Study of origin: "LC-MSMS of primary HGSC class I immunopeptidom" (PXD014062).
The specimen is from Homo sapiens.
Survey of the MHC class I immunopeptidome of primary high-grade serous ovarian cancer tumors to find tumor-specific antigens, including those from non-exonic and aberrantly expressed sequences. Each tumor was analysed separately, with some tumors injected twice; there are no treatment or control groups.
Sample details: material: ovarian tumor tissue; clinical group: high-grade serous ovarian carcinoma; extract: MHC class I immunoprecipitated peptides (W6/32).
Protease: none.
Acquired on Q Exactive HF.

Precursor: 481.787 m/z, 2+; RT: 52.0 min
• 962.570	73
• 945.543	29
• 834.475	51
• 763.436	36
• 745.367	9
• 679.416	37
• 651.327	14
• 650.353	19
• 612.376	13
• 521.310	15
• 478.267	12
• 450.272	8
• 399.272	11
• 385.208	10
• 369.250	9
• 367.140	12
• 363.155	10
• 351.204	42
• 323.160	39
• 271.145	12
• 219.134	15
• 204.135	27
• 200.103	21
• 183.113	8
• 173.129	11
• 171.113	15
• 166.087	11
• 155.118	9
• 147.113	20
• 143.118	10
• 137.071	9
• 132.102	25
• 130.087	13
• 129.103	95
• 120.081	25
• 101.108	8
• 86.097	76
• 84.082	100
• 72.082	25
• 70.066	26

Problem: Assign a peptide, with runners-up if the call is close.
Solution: {"KALEAVFGK": 0.99}

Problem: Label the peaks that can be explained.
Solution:
mz,ion
72.082,immonium V
84.082,immonium K-NH3
86.097,immonium L/I
101.108,a1
120.081,immonium F
129.103,y1-H2O
130.087,y1-NH3
147.113,y1
183.113,b2-NH3
204.135,y2
351.204,y3
385.208,internal ALEA
450.272,y4
521.310,y5
612.376,b6
650.353,y6
763.436,y7
834.475,y8
962.570,prec

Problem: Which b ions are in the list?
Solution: b6.

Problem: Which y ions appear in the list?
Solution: y1, y2, y3, y4, y5, y6, y7 and y8.

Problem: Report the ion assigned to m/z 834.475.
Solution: At m/z 834.475: y8, corresponding to the last 8 residues (ALEAVFGK), charge 1+.